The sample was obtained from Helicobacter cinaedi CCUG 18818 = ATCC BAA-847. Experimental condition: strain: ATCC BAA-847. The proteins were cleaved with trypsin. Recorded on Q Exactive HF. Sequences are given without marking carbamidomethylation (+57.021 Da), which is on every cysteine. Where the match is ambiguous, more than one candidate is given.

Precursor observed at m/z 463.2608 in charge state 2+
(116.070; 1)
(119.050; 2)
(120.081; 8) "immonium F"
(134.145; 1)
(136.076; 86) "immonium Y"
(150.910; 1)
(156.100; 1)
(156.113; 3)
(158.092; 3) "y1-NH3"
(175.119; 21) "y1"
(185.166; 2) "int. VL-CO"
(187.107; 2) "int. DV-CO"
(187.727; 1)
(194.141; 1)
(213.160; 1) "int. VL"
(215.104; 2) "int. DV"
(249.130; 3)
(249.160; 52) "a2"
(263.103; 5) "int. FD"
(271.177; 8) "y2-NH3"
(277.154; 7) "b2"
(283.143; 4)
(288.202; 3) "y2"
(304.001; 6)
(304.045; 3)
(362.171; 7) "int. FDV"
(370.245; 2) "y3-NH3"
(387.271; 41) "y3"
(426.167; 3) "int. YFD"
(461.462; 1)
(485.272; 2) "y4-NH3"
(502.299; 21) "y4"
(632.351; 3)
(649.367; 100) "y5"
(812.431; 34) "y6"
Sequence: LYFDVLR
How sure: confident
Other possibilities: -
Molecular formula: C45H68N10O11; Precursor mass error: +0.2 ppm; Bonds covered: 6 of 6; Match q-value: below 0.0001; Precursor neutral mass: 924.507 Da; Order not fixed by the main ion series: none